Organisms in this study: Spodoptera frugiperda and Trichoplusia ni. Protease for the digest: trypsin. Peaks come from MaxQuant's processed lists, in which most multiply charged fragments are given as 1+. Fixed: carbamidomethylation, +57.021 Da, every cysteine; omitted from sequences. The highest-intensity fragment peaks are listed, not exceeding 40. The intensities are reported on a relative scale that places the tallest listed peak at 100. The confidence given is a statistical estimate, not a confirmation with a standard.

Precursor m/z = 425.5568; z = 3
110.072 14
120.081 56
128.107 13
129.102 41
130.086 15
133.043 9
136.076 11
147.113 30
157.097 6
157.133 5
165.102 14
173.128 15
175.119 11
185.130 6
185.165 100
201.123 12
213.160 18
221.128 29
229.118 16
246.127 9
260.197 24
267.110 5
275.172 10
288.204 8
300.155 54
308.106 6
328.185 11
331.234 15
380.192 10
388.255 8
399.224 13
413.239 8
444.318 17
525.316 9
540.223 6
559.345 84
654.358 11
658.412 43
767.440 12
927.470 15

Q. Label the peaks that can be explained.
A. y_1+ +K (147.113), y_3+ +GA (275.172), y_4+ +I (388.255), y_5+ +H (525.316), y_6+ +E (654.358), y_7+ +I (767.440), y_8+ +C (927.470), b_2+ +VT (201.123), y_1-H2O+ (129.102), y_1-NH3+ (130.086), a_2+ (173.128), int. IEH (380.192), int. CIEH (540.223), imm(H) (110.072), imm(F) (120.081), imm(C(cam)) (133.043)

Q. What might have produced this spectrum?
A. VTFCIEHIGAK (prob. 99%)

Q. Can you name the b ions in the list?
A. b2.

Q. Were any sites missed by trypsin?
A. None were missed.

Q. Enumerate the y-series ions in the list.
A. y1, y3, y4, y5, y6, y7 and y8.